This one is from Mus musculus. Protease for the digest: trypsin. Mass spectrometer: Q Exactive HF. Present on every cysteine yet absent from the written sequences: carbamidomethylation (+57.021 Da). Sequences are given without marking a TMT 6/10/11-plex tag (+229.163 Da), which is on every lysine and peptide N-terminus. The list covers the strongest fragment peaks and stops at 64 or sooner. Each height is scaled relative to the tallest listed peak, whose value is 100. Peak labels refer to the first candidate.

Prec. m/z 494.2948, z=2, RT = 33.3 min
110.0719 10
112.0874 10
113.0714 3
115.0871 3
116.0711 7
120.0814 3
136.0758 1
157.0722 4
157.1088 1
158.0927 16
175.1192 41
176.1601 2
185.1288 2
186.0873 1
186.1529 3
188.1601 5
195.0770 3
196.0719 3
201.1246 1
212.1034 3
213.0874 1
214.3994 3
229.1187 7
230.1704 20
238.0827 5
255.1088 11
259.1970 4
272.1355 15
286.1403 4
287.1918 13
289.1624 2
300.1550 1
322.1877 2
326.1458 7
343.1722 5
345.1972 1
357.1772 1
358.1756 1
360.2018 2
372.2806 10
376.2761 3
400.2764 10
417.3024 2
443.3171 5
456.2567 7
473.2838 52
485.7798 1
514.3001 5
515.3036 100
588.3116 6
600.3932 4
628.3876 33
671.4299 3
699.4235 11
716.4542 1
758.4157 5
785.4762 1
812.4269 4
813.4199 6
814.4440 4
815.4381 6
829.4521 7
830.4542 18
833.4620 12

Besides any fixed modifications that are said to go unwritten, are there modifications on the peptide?
Negative.

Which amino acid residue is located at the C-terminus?
Arginine (R)

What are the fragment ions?
y1 = 175.1192, y2 = 289.1624, y3 = 360.2018, y4 = 473.2838, y5 = 588.3116, b1 = 287.1918, b2 = 400.2764, b3 = 515.3036, b4 = 628.3876, b5 = 699.4235, y1-H2O = 157.1088, y1-NH3 = 158.0927, y2-NH3 = 272.1355, y3-NH3 = 343.1722, y4-NH3 = 456.2567, a1 = 259.1970, a2 = 372.2806, a4 = 600.3932, a5 = 671.4299, precursor-NH3++ = 485.7798, int LA = 185.1288, int AN = 186.0873, int ID-CO = 201.1246, int ID = 229.1187, int DLA = 300.1550, imm. R-NH3 = 112.0874, intact tag = 230.1704

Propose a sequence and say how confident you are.
GIDLANR
Confidence: very strong, 99%

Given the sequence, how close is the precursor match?
The mass error is +3.9 ppm, as the calculated m/z is 494.2929.

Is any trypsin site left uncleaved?
There are none.

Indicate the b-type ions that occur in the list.
b1, b2, b3, b4 and b5.